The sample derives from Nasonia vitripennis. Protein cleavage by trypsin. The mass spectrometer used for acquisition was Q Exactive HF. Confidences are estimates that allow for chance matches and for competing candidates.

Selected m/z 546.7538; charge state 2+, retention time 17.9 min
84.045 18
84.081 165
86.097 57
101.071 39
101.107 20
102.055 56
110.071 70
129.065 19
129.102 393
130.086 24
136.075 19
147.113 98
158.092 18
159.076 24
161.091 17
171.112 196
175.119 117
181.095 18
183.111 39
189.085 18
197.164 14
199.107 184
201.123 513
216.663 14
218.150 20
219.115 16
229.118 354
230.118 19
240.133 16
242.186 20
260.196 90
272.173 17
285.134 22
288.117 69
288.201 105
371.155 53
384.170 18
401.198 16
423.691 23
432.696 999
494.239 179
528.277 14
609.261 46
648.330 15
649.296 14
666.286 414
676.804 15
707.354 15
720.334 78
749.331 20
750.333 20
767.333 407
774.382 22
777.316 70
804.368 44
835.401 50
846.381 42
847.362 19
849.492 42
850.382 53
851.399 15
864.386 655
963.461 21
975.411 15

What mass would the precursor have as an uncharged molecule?
Result 1091.493 Da; calc: (m/z − 1.00728) × 2.

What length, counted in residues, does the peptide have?
Its length is 10 residues.

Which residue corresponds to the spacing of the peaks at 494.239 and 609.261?
The residue matching the gap of 115.022 is aspartate (D), residue mass 115.027.

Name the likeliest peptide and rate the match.
1. VEPTGDSTMR (99%)

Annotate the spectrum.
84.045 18 imm E-H2O
84.081 165 ?
86.097 57 ?
101.071 39 ?
101.107 20 ?
102.055 56 imm E
110.071 70 ?
129.065 19 ?
129.102 393 ?
130.086 24 ?
136.075 19 ?
147.113 98 ?
158.092 18 y1-NH3
159.076 24 internal TG
161.091 17 internal ST-CO
171.112 196 internal PT-CO
175.119 117 y1
181.095 18 internal PT-H2O
183.111 39 ?
189.085 18 internal ST
197.164 14 ?
199.107 184 internal PT
201.123 513 a2
216.663 14 ?
218.150 20 ?
219.115 16 ?
229.118 354 b2
230.118 19 ?
240.133 16 ?
242.186 20 ?
260.196 90 ?
272.173 17 ?
285.134 22 ?
288.117 69 ?
288.201 105 ?
371.155 53 internal PTGD
384.170 18 y7²⁺
401.198 16 ?
423.691 23 y8-H2O²⁺
432.696 999 y8²⁺
494.239 179 y4
528.277 14 ?
609.261 46 y5
648.330 15 ?
649.296 14 ?
666.286 414 y6
676.804 15 ?
707.354 15 ?
720.334 78 ?
749.331 20 ?
750.333 20 ?
767.333 407 y7
774.382 22 ?
777.316 70 ?
804.368 44 ?
835.401 50 ?
846.381 42 y8-H2O
847.362 19 y8-NH3
849.492 42 ?
850.382 53 ?
851.399 15 ?
864.386 655 y8
963.461 21 ?
975.411 15 y9-H2O

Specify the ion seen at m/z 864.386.
The signal at m/z 864.386 is annotated y8: the last 8 residues (PTGDSTMR), charge 1+.

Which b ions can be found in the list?
b2.